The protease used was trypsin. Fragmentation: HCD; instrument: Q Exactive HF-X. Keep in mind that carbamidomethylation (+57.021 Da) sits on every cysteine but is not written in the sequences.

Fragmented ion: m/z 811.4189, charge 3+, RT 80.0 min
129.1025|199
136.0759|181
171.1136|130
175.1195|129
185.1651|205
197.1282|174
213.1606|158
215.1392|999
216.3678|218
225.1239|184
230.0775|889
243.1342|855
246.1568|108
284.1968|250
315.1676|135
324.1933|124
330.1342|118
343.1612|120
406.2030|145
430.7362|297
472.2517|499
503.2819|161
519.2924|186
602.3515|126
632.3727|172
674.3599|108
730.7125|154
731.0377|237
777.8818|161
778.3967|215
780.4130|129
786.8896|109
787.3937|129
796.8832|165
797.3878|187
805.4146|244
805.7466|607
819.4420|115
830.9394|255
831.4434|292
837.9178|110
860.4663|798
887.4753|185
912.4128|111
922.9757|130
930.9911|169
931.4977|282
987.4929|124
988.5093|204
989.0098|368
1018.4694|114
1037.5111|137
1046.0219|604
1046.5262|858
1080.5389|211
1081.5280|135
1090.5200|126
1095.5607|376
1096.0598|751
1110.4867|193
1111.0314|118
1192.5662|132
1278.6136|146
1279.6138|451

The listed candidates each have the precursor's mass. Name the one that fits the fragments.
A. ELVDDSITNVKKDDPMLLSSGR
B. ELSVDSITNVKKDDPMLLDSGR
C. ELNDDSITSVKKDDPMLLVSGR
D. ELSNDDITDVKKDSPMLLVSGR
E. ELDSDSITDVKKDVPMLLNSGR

The answer is A, ELVDDSITNVKKDDPMLLSSGR. Matched b and y ions per candidate: 16 for A, 3 for B, 3 for C, 3 for D and 4 for E.

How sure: 99%
Ion assignments: y1 (175.12); y4 (406.20); y5 (519.29); y6 (632.37); y8 (860.47); y8^2 (430.74); y10 (1090.52); y14^2 (780.41); y15^2 (830.94); y16^2 (887.48); y17^2 (930.99); y18^2 (988.51); y19^2 (1046.02); y20^2 (1095.56); y20^3 (730.71); b2 (243.13); b14^2 (786.89); y19-17^2 (1037.51); b2-18 (225.12); b3-18 (324.19); b14-18^2 (777.88); a2 (215.14); precursor-18^3 (805.41); precursor-17^3 (805.75); int(LV-28) (185.17); int(LV) (213.16); int(TNV) (315.17); b14^2 isotope (787.39); y15^2 isotope (831.44); y17^2 isotope (931.50); y18^2 isotope (989.01); y19^2 isotope (1046.53); y20^2 isotope (1096.06)